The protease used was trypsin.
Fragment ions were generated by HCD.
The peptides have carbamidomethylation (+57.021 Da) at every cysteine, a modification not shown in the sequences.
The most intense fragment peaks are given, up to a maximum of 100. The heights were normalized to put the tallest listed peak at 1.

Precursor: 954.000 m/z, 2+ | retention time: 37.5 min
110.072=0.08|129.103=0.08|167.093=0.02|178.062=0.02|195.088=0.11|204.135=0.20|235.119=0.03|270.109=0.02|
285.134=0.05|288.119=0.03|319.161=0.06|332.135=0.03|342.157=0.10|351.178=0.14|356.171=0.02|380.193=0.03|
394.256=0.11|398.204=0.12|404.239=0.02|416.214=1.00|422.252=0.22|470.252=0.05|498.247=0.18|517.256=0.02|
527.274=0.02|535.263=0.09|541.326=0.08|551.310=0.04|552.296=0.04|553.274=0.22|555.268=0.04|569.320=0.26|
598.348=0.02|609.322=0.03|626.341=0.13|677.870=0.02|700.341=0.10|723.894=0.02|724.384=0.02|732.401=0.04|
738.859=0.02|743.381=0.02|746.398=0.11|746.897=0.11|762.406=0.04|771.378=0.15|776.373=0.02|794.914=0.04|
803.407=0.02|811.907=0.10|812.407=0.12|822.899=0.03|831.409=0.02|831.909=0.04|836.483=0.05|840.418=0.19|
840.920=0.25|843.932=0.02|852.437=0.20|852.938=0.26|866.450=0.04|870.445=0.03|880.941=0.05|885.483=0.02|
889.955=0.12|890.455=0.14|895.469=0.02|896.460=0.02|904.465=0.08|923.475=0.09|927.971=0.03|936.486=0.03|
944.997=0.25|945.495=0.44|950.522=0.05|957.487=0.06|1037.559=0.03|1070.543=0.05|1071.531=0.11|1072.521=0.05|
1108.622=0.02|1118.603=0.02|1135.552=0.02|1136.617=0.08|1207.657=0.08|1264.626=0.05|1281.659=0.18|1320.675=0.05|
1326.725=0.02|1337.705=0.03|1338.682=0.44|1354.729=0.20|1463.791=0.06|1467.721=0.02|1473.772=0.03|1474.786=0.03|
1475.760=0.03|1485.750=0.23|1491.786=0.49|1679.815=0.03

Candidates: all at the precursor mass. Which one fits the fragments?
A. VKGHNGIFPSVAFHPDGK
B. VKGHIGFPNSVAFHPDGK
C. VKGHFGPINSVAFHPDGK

C

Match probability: 99%
Marked peaks: 110.072 -> imm(H) | 129.103 -> y1-H2O | 167.093 -> internal GH-CO | 195.088 -> internal GH | 204.135 -> y2 | 235.119 -> internal HP | 270.109 -> internal PDG | 285.134 -> internal HF | 319.161 -> y3 | 342.157 -> internal GHF | 356.171 -> internal AFH | 394.256 -> a4 | 398.204 -> y4-H2O | 404.239 -> b4-H2O | 416.214 -> y4 | 422.252 -> b4 | 470.252 -> internal KGHF | 535.263 -> y5-H2O | 541.326 -> a5 | 551.310 -> b5-H2O | 552.296 -> b5-NH3 | 553.274 -> y5 | 569.320 -> b5 | 598.348 -> a6 | 626.341 -> b6 | 677.870 -> b13^2+ | 700.341 -> y6 | 743.381 -> y14^2+ | 746.398 -> b14^2+ | 746.897 -> b14^2+ M+1 | 771.378 -> y7 | 811.907 -> y15^2+ | 812.407 -> y15^2+ M+1 | 831.409 -> y16-H2O^2+ | 831.909 -> y16-NH3^2+ | 836.483 -> b8 | 840.418 -> y16^2+ | 840.920 -> y16^2+ M+1 | 843.932 -> b16-NH3^2+ | 852.437 -> b16^2+ | 852.938 -> b16^2+ M+1 | 870.445 -> y8 | 880.941 -> b17^2+ | 895.469 -> y17-H2O^2+ | 904.465 -> y17^2+ | 944.997 -> parent-H2O^2+ | 945.495 -> parent-NH3^2+ | 950.522 -> b9 | 957.487 -> y9 | 1037.559 -> b10 | 1071.531 -> y10 | 1108.622 -> a11 | 1118.603 -> b11-H2O | 1136.617 -> b11 | 1207.657 -> b12 | 1264.626 -> y12-NH3 | 1281.659 -> y12 | 1320.675 -> y13-H2O | 1326.725 -> a13 | 1337.705 -> b13-NH3 | 1338.682 -> y13 | 1354.729 -> b13 | 1463.791 -> a14 | 1473.772 -> b14-H2O | 1474.786 -> b14-H2O M+1 | 1485.750 -> y14 | 1491.786 -> b14